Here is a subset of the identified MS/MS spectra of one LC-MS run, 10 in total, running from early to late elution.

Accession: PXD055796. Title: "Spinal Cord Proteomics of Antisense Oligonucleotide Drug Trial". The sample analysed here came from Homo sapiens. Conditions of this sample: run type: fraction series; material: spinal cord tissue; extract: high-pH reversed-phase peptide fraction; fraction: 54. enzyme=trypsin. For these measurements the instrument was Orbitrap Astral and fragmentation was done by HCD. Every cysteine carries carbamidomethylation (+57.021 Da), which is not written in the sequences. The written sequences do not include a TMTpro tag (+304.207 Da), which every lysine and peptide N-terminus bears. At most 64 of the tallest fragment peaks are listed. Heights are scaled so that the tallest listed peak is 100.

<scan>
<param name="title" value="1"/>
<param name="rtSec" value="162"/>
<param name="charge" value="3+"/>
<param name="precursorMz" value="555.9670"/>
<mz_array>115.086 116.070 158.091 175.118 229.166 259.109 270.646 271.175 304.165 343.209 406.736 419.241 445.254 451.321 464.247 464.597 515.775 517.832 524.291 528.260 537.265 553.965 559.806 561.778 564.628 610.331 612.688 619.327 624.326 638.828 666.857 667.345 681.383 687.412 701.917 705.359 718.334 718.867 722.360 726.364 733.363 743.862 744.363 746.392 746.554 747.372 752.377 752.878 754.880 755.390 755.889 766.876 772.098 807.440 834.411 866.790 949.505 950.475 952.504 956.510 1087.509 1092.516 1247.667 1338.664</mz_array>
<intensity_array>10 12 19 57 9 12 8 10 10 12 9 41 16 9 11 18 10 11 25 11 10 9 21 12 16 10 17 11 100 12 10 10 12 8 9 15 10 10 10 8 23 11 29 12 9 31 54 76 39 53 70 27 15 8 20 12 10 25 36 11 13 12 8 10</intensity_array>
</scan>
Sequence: LREETNAEMLR (99%)
Elemental formula: C63[13C]7H121N19[15N]2O23S
Share of listed intensity explained: 29%
Measured neutral mass: 1664.879 Da
Stretches of unproven order: L1-R2, M9-L10
Interpreted peaks: y1 at 175.118; y3 at 419.241; y5 at 619.327; y6 at 733.363; y7 at 834.411; y9 at 1092.516; b6²⁺ at 524.291; b7²⁺ at 559.806; b8 at 1247.667; b8²⁺ at 624.326; b10²⁺ at 746.392; y1-NH3 at 158.091; y2-NH3 at 271.175; b6-NH3²⁺ at 515.775

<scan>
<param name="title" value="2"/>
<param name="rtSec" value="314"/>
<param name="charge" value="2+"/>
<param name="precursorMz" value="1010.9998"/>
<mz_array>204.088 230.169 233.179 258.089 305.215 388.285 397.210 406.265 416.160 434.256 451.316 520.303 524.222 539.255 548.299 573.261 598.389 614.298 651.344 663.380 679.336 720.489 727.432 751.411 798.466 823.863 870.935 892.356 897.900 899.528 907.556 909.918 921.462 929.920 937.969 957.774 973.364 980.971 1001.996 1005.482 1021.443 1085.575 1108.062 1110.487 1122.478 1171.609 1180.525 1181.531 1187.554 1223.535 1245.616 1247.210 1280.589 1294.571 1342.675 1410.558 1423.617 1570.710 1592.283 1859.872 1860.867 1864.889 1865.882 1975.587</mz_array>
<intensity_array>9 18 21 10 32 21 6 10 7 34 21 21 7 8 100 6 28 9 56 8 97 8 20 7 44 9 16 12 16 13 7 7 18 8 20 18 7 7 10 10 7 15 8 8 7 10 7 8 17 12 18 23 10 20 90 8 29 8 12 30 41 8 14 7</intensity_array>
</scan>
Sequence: ENMPCGETAEFK (99%)
Elemental formula: C74[13C]14H139N17[15N]4O28S2
Share of listed intensity explained: 58%
Measured neutral mass: 2019.985 Da
Stretches of unproven order: G6-E7
Interpreted peaks: y1 at 451.316; y2 at 598.389; y3 at 727.432; y4 at 798.466; y5 at 899.528; y7 at 1085.575; y8 at 1245.616; y9 at 1342.675; b1 at 434.256; b2 at 548.299; b3 at 679.336; b7 at 1122.478; b8 at 1223.535; b9 at 1294.571; b10 at 1423.617; b11 at 1570.710; y8-H2O²⁺ at 614.298; a1 at 406.265; a2 at 520.303; a3 at 651.344; p-H2O²⁺ at 1001.996; int PC at 258.089; intact tag at 305.215

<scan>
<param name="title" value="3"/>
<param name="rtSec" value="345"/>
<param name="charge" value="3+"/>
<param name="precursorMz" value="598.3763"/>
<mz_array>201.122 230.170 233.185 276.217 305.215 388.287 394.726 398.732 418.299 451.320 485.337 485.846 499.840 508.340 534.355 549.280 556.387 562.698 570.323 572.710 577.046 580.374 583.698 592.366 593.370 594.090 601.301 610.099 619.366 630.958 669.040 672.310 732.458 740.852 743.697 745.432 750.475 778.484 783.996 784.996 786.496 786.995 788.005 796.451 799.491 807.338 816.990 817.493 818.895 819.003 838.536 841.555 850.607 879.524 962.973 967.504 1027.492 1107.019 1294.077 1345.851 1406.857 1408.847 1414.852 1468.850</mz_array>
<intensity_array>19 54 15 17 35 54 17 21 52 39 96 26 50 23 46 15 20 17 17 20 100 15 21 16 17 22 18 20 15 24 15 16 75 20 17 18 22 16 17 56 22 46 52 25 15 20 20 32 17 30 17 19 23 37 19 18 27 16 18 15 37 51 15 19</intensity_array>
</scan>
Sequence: IKFPTM(+15.99)K (90%)
Elemental formula: C65[13C]21H144N12[15N]6O19S
Share of listed intensity explained: 25%
Measured neutral mass: 1792.107 Da
Stretches of unproven order: P4-M6
Interpreted peaks: y1 at 451.320; y4 at 796.451; y4²⁺ at 398.732; b1 at 418.299; b2 at 850.607; y2-CH4SO at 534.355; y4-CH4SO at 732.458; y5-CH4SO at 879.524; p-CH4SO³⁺ at 577.046; intact tag at 305.215

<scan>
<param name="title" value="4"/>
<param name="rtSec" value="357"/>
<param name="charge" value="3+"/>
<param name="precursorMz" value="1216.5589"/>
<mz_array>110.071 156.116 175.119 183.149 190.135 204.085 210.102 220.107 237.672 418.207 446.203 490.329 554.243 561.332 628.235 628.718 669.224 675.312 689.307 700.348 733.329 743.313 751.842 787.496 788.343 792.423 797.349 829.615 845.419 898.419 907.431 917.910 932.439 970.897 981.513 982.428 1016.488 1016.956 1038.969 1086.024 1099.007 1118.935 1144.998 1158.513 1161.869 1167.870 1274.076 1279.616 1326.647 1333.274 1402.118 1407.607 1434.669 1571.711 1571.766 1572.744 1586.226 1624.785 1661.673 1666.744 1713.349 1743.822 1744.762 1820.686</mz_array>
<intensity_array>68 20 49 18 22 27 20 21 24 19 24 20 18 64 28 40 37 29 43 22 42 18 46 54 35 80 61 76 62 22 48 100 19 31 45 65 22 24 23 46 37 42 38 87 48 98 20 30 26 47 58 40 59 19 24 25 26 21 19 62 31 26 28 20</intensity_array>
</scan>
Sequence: MVQEQCCHSQLEELHCATGISLANEQDR (90%)
Elemental formula: C141[13C]7H240N44[15N]2O53S4
Share of listed intensity explained: 33%
Measured neutral mass: 3646.655 Da
Stretches of unproven order: M1-E4, Q5-H8, S9-E12, C16-I20, L22-E25, Q26-D27
Interpreted peaks: y1 at 175.119; y3 at 418.207; y7 at 845.419; y8 at 932.439; y13 at 1434.669; y14 at 1571.711; y16²⁺ at 907.431; b4 at 792.423; b8²⁺ at 689.307; b12²⁺ at 917.910; b13²⁺ at 982.428; b14²⁺ at 1038.969; b21²⁺ at 1402.118; y16-H2O²⁺ at 898.419; b10-NH3²⁺ at 788.343; b15-NH3²⁺ at 1099.007; imm. H at 110.071

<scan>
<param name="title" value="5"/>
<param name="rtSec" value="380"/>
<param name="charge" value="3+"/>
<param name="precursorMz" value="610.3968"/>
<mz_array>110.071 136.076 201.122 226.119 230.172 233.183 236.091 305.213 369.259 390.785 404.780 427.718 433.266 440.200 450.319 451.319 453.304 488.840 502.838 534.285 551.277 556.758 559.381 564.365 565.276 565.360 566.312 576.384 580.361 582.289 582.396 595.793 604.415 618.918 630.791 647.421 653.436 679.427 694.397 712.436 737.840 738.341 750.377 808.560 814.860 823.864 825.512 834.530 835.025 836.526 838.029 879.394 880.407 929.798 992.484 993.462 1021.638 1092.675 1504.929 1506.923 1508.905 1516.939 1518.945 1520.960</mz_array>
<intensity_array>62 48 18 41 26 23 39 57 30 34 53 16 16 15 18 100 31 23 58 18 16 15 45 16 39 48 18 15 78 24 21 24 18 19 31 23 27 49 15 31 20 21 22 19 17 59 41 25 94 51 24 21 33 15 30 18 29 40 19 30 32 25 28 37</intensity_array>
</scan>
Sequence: KAPVLFNK (99%)
Elemental formula: C68[13C]21H148N14[15N]6O19
Share of listed intensity explained: 28%
Measured neutral mass: 1828.169 Da
Stretches of unproven order: none
Interpreted peaks: y1 at 451.319; y2 at 565.360; y3 at 712.436; y4 at 825.512; y6 at 1021.638; y7 at 1092.675; b1²⁺ at 369.259; b2 at 808.560; b2²⁺ at 404.780; b3²⁺ at 453.304; b4²⁺ at 502.838; b5²⁺ at 559.381; intact tag at 305.213

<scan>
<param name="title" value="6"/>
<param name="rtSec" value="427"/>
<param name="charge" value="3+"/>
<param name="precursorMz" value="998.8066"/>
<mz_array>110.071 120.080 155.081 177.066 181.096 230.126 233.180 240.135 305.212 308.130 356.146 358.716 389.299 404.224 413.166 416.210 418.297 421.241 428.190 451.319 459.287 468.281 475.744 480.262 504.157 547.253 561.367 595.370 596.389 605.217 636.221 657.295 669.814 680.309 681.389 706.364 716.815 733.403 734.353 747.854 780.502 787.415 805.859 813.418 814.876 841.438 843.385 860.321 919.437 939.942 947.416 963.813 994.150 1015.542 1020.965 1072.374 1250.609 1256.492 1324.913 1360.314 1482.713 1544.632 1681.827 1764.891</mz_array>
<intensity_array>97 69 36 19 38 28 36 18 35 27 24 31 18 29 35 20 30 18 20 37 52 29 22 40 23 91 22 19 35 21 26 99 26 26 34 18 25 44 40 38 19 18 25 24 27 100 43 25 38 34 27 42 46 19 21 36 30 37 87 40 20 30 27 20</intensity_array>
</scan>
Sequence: ATFGCHDGYSLDGPEEIECTK (90%)
Elemental formula: C116[13C]14H198N28[15N]4O44S2
Share of listed intensity explained: 38%
Measured neutral mass: 2993.398 Da
Stretches of unproven order: A1-G4, C5-D7, G8-Y9, S10-D12, P14-E16, E18-T20
Interpreted peaks: y1 at 451.319; y4 at 841.438; y12 at 1681.827; b4 at 681.389; b7²⁺ at 547.253; b9²⁺ at 657.295; b12²⁺ at 814.876; b13²⁺ at 843.385; b16²⁺ at 1020.965; b2-H2O at 459.287; b12-H2O²⁺ at 805.859; b15-H2O²⁺ at 947.416; int PEE at 356.146; int GPEE at 413.166; imm. H at 110.071; imm. F at 120.080; intact tag at 305.212

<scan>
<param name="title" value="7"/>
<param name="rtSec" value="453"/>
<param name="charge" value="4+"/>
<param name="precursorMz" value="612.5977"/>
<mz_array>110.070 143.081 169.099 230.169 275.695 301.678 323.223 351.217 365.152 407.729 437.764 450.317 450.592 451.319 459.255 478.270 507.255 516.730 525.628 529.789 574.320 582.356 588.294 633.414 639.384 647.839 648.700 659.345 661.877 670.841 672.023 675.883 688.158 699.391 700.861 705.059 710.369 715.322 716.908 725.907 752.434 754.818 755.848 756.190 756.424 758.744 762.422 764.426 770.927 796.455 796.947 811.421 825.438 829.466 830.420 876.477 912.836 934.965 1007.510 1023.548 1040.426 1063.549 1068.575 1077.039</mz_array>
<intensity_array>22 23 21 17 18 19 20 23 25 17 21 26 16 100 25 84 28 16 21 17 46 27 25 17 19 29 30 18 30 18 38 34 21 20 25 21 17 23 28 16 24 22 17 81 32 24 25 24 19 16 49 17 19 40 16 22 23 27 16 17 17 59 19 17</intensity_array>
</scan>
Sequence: CVIHIHTLATAAVSSMK (90%)
Elemental formula: C95[13C]14H185N25[15N]4O29S2
Share of listed intensity explained: 22%
Measured neutral mass: 2446.362 Da
Stretches of unproven order: C1-H4, I5-A9
Interpreted peaks: y1 at 451.319; y2 at 582.356; y4 at 756.424; b4²⁺ at 407.729; b9³⁺ at 450.592; b10²⁺ at 725.907; b12²⁺ at 796.947; b7-H2O²⁺ at 574.320; b10-H2O²⁺ at 716.908; b11-H2O²⁺ at 752.434; imm. H at 110.070

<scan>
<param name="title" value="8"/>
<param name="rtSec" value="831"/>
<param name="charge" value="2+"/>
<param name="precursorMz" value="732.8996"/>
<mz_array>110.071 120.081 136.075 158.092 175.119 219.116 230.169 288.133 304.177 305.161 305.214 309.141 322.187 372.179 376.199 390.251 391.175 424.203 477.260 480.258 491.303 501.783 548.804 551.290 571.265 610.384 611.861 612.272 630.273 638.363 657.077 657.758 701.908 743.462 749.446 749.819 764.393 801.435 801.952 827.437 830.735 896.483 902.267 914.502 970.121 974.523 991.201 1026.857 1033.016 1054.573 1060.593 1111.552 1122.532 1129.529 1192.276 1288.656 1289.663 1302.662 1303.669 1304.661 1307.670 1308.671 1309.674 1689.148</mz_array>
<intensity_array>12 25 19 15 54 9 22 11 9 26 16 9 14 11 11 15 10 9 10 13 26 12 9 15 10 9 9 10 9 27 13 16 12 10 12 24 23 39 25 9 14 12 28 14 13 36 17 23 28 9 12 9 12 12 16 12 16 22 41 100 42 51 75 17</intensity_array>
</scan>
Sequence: WFYIASAFR (99%)
Elemental formula: C67[13C]7H102N14[15N]2O15
Share of listed intensity explained: 31%
Measured neutral mass: 1463.785 Da
Stretches of unproven order: S6-A7
Interpreted peaks: y1 at 175.119; y2 at 322.187; y4 at 480.258; y5 at 551.290; y7 at 827.437; y8 at 974.523; b1 at 491.303; b2 at 638.363; b3 at 801.435; b4 at 914.502; y1-NH3 at 158.092; y2-H2O at 304.177; y2-NH3 at 305.161; y3-NH3 at 376.199; b4-H2O at 896.483; b6-H2O at 1054.573; imm. F at 120.081; imm. Y at 136.075; intact tag at 305.214

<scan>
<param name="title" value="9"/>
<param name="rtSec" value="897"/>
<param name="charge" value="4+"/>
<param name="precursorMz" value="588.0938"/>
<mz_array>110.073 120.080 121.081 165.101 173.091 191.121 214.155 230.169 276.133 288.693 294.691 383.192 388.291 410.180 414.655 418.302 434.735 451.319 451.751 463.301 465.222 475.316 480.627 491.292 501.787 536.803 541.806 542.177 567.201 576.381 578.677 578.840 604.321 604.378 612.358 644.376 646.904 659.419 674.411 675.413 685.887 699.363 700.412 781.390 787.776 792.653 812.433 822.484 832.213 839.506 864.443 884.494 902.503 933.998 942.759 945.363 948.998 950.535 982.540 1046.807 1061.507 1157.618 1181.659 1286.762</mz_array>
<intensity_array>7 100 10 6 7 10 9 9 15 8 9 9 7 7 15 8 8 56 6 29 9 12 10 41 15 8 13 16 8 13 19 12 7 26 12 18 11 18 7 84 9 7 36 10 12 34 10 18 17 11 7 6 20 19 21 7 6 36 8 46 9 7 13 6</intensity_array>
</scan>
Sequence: WIAFQILTAVDQAHK (99%)
Elemental formula: C98[13C]14H175N23[15N]4O27
Share of listed intensity explained: 51%
Measured neutral mass: 2348.346 Da
Stretches of unproven order: L7-T8, A9-V10, D11-Q12
Interpreted peaks: y1 at 451.319; y2²⁺ at 294.691; y3 at 659.419; y5 at 902.503; y5²⁺ at 451.751; y7²⁺ at 536.803; y9 at 1286.762; y10²⁺ at 700.412; b1 at 491.292; b2 at 604.378; b3 at 675.413; b4 at 822.484; b5 at 950.535; y5-H2O at 884.494; a1 at 463.301; a2 at 576.381; int TA at 173.091; int FQ at 276.133; imm. H at 110.073; imm. F at 120.080

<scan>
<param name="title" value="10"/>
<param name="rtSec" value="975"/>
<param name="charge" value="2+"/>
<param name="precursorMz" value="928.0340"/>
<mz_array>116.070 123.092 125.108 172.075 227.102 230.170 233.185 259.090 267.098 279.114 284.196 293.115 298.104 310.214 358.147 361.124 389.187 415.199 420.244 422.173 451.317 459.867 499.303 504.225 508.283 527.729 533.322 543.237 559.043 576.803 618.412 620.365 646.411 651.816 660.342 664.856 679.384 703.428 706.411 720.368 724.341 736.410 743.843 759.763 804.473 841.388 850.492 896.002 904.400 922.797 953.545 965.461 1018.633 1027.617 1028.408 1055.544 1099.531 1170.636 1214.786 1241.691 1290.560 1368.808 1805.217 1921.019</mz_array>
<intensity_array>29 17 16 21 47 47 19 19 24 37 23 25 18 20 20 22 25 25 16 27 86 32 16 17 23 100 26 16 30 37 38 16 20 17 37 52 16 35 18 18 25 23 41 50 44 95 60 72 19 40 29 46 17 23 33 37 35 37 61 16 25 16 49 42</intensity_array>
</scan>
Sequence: DLLGFMLFYK (90%)
Elemental formula: C78[13C]14H141N13[15N]4O20S
Share of listed intensity explained: 14%
Measured neutral mass: 1854.053 Da
Stretches of unproven order: M6-F8
Interpreted peaks: y1 at 451.317; b1 at 420.244; b2 at 533.322; b3 at 646.411; b4 at 703.428; b5 at 850.492; b8 at 1241.691; a3 at 618.412